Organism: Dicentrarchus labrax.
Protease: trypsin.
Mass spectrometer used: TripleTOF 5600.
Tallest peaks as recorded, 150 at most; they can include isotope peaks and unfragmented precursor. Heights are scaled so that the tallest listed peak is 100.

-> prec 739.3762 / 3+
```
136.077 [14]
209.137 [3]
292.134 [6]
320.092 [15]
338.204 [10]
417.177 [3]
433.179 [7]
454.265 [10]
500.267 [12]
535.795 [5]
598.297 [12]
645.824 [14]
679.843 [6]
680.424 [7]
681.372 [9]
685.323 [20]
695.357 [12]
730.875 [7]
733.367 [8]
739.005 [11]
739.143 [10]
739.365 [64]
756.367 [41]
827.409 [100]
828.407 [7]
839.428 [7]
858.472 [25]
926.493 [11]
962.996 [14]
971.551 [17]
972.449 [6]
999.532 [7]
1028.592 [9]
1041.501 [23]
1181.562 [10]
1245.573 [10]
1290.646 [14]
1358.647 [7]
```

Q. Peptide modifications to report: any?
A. Yes, the peptide carries oxidation on M11.

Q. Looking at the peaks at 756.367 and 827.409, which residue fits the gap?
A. A gap of 71.042 fits alanine (A), residue mass 71.037.

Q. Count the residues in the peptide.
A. A total of 20 residues.

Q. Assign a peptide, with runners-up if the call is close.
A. AGYPDKIIIGM[Oxidation]DVAASEFFR
ID confidence: almost certain, 99%
Next best: none found

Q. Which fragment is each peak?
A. 136.077 is Imm-Y, 292.134 is b(3), 320.092 is int(GM[Oxidation]D), 433.179 is int(IGM[Oxidation]D), 454.265 is int(PDKI), 598.297 is y(4), 645.824 is b(12)++, 685.323 is y(5), 695.357 is b(13)++, 730.875 is b(14)++, 733.367 is prec-H2O+++, 756.367 is y(6), 827.409 is y(7), 828.407 is y(7) M+1, 858.472 is b(8), 962.996 is y(17)++, 971.551 is b(9), 1028.592 is b(10), 1041.501 is y(9), 1181.562 is y(11)-CH4SO, 1245.573 is y(11), 1290.646 is b(12), 1358.647 is y(12)

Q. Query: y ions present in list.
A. y4, y5, y6, y7, y9, y11, y12 and y17.

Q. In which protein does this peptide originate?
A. Beta-enolase (A0A8C4E093), residues 261 to 280; number of other genes with the same peptide: 4.

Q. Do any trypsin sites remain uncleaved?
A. 1 in total, after K6.

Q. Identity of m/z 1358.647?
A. At m/z 1358.647: y(12), corresponding to the last 12 residues (IGMDVAASEFFR), charge 1+.